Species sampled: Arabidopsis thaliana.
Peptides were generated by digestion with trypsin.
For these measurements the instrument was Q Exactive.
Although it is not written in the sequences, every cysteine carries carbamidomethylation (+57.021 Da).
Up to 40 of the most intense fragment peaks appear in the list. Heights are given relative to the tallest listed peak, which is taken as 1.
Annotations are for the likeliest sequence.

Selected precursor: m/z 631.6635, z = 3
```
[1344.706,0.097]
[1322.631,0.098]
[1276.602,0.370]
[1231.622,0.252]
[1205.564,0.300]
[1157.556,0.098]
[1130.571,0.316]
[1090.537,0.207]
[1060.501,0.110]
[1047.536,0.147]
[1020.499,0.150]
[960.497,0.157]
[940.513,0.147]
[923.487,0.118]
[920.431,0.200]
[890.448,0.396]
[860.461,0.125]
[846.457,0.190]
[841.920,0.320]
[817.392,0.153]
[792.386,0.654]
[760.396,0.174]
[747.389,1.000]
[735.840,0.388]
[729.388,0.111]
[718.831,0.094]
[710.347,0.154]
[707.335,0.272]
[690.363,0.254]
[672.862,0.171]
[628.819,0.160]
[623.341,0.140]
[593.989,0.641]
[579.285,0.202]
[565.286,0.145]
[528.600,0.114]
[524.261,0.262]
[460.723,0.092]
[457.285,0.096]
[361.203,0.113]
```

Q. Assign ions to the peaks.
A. 623.34 (y5+), 760.40 (y6+ +H), 920.43 (y7+ +C), 460.72 (y7++), 1090.54 (y9+ +GI), 1205.56 (y10+ +D), 1276.60 (y11+ +A), 707.34 (y12++ +H), 735.84 (y13++ +G), 792.39 (y14++ +L), 841.92 (y15++ +V), 890.45 (y16++ +P), 860.46 (b9+)

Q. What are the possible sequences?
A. IPVLGHADGICHVYVDK
Match probability: 99%

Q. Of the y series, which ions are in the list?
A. y5, y6, y7, y9, y10, y11, y12, y13, y14, y15 and y16.

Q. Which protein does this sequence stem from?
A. Delta-1-pyrroline-5-carboxylate synthase A (P5CSA, P54887), residues 505 to 521 (not unique: other genes encoding it, 6).

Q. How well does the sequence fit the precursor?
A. Using the theoretical m/z of 631.6611, one obtains an error of +3.8 ppm.